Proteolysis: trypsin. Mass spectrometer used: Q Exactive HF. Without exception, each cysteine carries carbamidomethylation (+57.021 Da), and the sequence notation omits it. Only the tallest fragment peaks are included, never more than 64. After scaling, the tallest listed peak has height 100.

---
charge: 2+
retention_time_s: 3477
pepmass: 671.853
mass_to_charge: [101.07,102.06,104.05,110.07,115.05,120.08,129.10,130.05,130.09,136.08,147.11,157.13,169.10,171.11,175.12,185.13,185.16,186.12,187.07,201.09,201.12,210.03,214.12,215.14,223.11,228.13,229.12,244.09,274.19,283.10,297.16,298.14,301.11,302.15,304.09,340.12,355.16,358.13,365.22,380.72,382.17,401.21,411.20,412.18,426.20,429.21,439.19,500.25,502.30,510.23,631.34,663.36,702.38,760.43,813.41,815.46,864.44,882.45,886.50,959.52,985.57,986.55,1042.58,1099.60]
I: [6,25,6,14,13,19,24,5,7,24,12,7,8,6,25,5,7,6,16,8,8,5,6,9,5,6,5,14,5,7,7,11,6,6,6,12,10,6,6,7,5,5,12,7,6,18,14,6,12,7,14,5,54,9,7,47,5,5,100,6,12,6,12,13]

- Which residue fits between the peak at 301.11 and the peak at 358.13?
  With a residue mass of 57.02, glycine (G) matches the gap of 57.02.

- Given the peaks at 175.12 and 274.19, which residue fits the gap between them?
  The gap is 99.07, which matches valine (V), residue mass 99.07.

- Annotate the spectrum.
  - y1 +R, 175.12
- y2 +V, 274.19
- y4 +EV, 502.30
- y5 +E, 631.34
- y6 +A, 702.38
- y7 +L, 815.46
- y8 +A, 886.50
- y9 +V, 985.57
- y10 +G, 1042.58
- y11 +G, 1099.60
- b2 +GG, 115.05
- b3 +E, 244.09
- b4 +G, 301.11
- b5 +G, 358.13
- b4-H2O, 283.10
- b5-H2O, 340.12
- b6-H2O, 439.19
- b7-H2O, 510.23
- internal AL-CO, 157.13
- internal VA, 171.11
- internal AL, 185.13
- internal GE, 187.07
- internal AE, 201.09
- internal EV-CO, 201.12
- internal GGV, 214.12
- internal GVA, 228.13
- internal EV, 229.12
- imm(E), 102.06

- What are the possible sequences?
  - GGEGGVALAEEVVR (confidence 0.99)